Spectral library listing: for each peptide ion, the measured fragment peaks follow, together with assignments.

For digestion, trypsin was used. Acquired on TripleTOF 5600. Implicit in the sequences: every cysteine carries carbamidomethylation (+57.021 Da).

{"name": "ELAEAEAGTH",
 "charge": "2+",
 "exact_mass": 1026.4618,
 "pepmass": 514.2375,
 "ions": [[1028.48,63],[1027.18,52],[898.44,39,"y9"],[786.31,34],[785.37,174],[785.35,351],[785.33,263,"y8"],[723.33,56],[715.38,52],[715.31,34],[714.32,346,"b7"],[697.32,56],[696.30,52,"y7-H2O"],[696.29,172],[643.28,52,"b6"],[630.30,56],[625.29,91,"b6-H2O"],[586.26,70],[585.27,999,"y6"],[567.26,103,"y6-H2O"],[549.25,52],[505.22,52],[496.23,174],[478.21,103],[472.20,52],[450.25,69],[443.21,52,"b4"],[425.20,372,"b4-H2O"],[385.19,262],[385.18,456,"y4"],[384.17,52,"y8-H2O^2+"],[367.19,108],[314.17,103,"b3"],[314.14,348,"y3"],[296.16,279,"b3-H2O"],[272.12,172],[268.17,173],[243.14,281,"b2"],[239.11,105,"y2-H2O"],[225.12,157,"b2-H2O"],[215.14,703,"a2"],[201.09,446,"internal AE"],[197.13,157],[173.09,123],[156.07,367,"y1"],[155.08,86],[110.07,191,"imm(H)"]]}
Confidence: very high

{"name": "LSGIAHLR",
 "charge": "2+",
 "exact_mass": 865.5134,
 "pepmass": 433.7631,
 "ions": [[1022.53,44],[940.47,49],[940.45,115],[923.45,44],[865.38,213],[831.44,115],[827.36,87],[826.37,49],[767.38,49],[763.42,71],[757.47,155],[756.47,49],[754.45,99],[753.47,111],[753.43,956,"y7"],[736.39,208],[735.42,239,"y7-H2O"],[712.34,66],[707.42,109],[666.40,999,"y6"],[666.40,175],[622.32,175],[609.40,131],[590.30,93],[589.29,87],[561.31,87,"b6-H2O"],[547.33,115],[529.30,392],[526.27,136],[525.28,109],[523.27,87],[511.29,115],[511.23,115],[507.27,153],[506.29,131],[496.31,400],[496.29,488,"y4"],[479.27,131,"y4-NH3"],[438.25,131],[427.59,158],[425.26,507,"y3"],[418.27,284],[408.24,131,"y3-NH3"],[379.21,164,"internal GIAH"],[377.22,242,"y7^2+"],[372.19,133],[354.15,136],[322.19,176,"internal IAH"],[309.14,220],[305.19,95,"y5^2+"],[302.13,115],[288.20,222,"y2"],[285.17,109],[275.17,115],[258.14,176,"b3"],[251.14,109],[249.12,131],[240.15,109],[240.13,307,"b3-H2O"],[231.12,131],[224.11,109],[223.16,180],[213.13,109],[209.10,377],[204.13,131],[201.12,218,"b2"],[192.08,131],[181.11,109],[175.12,422,"y1"],[173.13,287,"a2"],[168.08,178],[167.10,109],[159.09,109],[156.07,109],[147.11,204],[143.12,198],[130.09,131],[129.10,239],[120.08,285],[110.07,840,"imm(H)"]]}
Confidence: very high

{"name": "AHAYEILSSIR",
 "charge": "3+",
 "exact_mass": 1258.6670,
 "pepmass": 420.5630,
 "ions": [[1002.54,22],[944.45,24],[889.47,106],[889.42,52],[871.47,15],[856.42,32],[828.45,22],[798.41,30,"b7"],[785.39,17],[771.43,30],[703.41,30],[703.36,154],[697.45,52],[685.35,121],[685.33,271,"b6"],[685.30,91],[672.33,37],[667.31,61],[657.33,97,"a6"],[639.27,39],[632.33,75],[599.36,41],[581.30,67],[580.81,82],[575.36,180],[575.35,264,"y5"],[575.32,97],[572.25,421,"b5"],[557.34,89,"y5-H2O"],[554.23,37,"b5-H2O"],[544.25,90,"a5"],[537.30,89],[528.36,21],[527.36,107],[527.34,37],[522.26,45],[519.25,75],[519.23,45],[501.22,89],[462.27,999,"y4"],[445.25,60],[445.22,52],[444.26,97,"y4-H2O"],[443.20,160,"b4"],[415.20,112],[414.55,30,"precursor-H2O^3+"],[400.16,37],[390.20,67],[375.23,264,"y3"],[372.17,52],[364.15,68,"internal AYE"],[358.20,38],[355.11,30],[354.16,52],[322.19,37],[317.22,61],[288.17,52],[280.14,431,"b3"],[277.16,41],[272.16,40],[271.18,75,"y2-NH3"],[270.15,52],[262.13,60,"b3-H2O"],[235.11,74],[218.15,83],[211.14,45],[209.10,568,"b2"],[207.11,67],[192.08,105],[187.11,273],[181.11,98,"a2"],[175.12,143,"y1"],[173.13,82],[166.06,97],[159.12,61],[158.09,75,"y1-NH3"],[157.13,54],[143.08,52],[142.09,60],[136.07,53,"imm(Y)"],[130.09,82],[129.10,76],[116.07,47],[110.07,181,"imm(H)"]]}
Confidence: very high

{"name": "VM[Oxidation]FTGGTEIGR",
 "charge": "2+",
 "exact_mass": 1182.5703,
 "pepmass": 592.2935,
 "ions": [[1183.57,999,"precursor"],[1165.56,84],[1084.52,35,"y10"],[1066.51,36,"y10-H2O"],[1033.70,17],[1020.51,28,"y10-CH4SO"],[971.55,18],[971.48,18],[952.45,16,"b9"],[947.44,31],[937.48,704,"y9"],[937.45,419],[934.45,18],[919.49,25],[919.48,44],[919.46,92,"y9-H2O"],[902.45,18],[901.46,16],[893.45,28],[858.42,25],[855.44,14],[839.36,14,"b8"],[801.38,18],[791.43,31],[791.39,19],[790.41,352,"y8"],[790.37,53],[772.39,35,"y8-H2O"],[768.32,12],[746.38,34],[743.41,20],[710.33,12,"b7"],[706.34,12],[698.41,15],[689.38,72],[689.36,324,"y7"],[672.33,22,"y7-NH3"],[632.35,59],[632.32,34],[594.25,16],[581.27,15],[575.32,28,"y5"],[575.23,21],[575.04,21],[574.27,16],[560.30,91,"precursor-CH4SO^2+"],[557.24,15],[547.26,15],[542.76,56,"y10^2+"],[535.34,18],[510.76,21,"y10-CH4SO^2+"],[496.23,13],[495.24,28],[495.21,34],[477.21,15,"b4-H2O"],[474.26,48,"y4"],[471.30,15],[469.24,19,"y9^2+"],[450.21,16],[446.19,18],[431.23,15,"b4-CH4SO"],[428.17,37],[422.21,13],[396.20,13],[394.19,72,"b3"],[385.21,18],[367.20,20],[345.22,99,"y3"],[345.14,37,"internal GGTE"],[332.16,25],[330.17,40],[327.13,25],[317.14,15],[299.14,31],[295.11,46],[288.12,21,"internal GTE"],[285.17,18],[267.12,46],[258.15,16],[249.12,19],[247.11,305,"b2"],[232.14,50,"y2"],[231.11,78],[230.08,143],[215.14,18],[215.11,17,"y2-NH3"],[210.02,15],[203.11,18],[201.12,15],[197.13,15],[183.11,47,"b2-CH4SO"],[175.12,15],[175.08,15],[166.09,259],[166.08,53],[155.12,31],[129.10,16],[120.08,32,"imm(F)"]]}
Confidence: very high

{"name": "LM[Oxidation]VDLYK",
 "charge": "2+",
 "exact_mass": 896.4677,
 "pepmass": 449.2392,
 "ions": [[784.39,610,"y6"],[720.38,534],[684.48,153],[637.38,305],[637.34,999,"y5"],[618.33,154],[556.26,154],[538.28,153,"y4"],[524.29,154],[458.31,762],[431.22,229],[423.26,499,"y3"],[417.24,381,"precursor-CH4SO^2+"],[411.22,326,"b4-CH4SO"],[362.14,381,"internal M[Oxidation]VD"],[344.00,230],[328.18,381,"internal VDL"],[310.18,534,"y2"],[298.14,478],[261.12,249,"b2"],[247.11,305],[215.10,305],[180.10,694],[136.07,612,"imm(Y)"],[129.10,541,"y1-H2O"]]}
Confidence: very high

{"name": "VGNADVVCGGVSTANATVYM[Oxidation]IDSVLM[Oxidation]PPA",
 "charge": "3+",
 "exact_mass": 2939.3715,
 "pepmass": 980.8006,
 "ions": [[1573.74,16,"b17"],[1556.75,16],[1472.71,24],[1472.66,32,"b16"],[1401.65,28,"b15"],[1329.65,140],[1329.16,66],[1329.12,286],[1329.09,152],[1320.64,64],[1320.12,36],[1297.13,20],[1287.60,50,"b14"],[1268.60,67,"y11"],[1268.57,20],[1255.62,70],[1255.59,70],[1216.59,46],[1199.60,36],[1199.54,25,"b13-NH3"],[1199.06,24],[1190.06,75],[1190.03,53],[1185.56,21],[1149.53,38],[1115.53,20,"b12"],[1106.00,36],[1097.52,36,"b12-H2O"],[1084.51,26],[1048.99,40],[1048.50,73],[1028.53,36],[1028.51,40],[1028.47,53,"b11"],[1028.44,33],[1020.52,31],[1018.44,24],[991.96,24],[985.46,85],[985.40,40],[975.14,32],[972.45,24],[963.51,90],[963.46,41],[958.50,33,"y9"],[918.93,34],[901.41,36],[892.47,28],[872.41,16],[850.41,44],[845.42,32,"y8"],[838.39,25],[836.90,32],[828.39,52],[827.91,73],[823.40,33],[822.36,28],[816.39,23],[815.36,28,"b8"],[798.36,25,"b8-NH3"],[778.36,64],[745.42,17],[736.85,36],[730.38,28,"y7"],[725.32,20],[719.38,16],[707.32,20],[675.38,16],[674.40,16],[658.32,20],[655.34,76,"b7"],[638.33,40,"b7-NH3"],[627.32,28],[562.26,29],[556.27,40,"b6"],[556.25,33],[544.29,53],[544.26,50],[539.24,32,"b6-NH3"],[539.21,36],[528.28,17],[511.25,36],[493.23,17],[458.20,20],[447.22,24,"internal SVLM[Oxidation]"],[431.20,171,"y4"],[431.18,45],[429.23,20],[424.18,28],[414.18,16],[412.18,20],[394.17,20],[376.16,16],[316.16,20],[311.11,28],[306.15,12],[284.16,999,"y3"],[283.15,16],[261.14,17],[187.11,65,"y2"]]}
Confidence: very high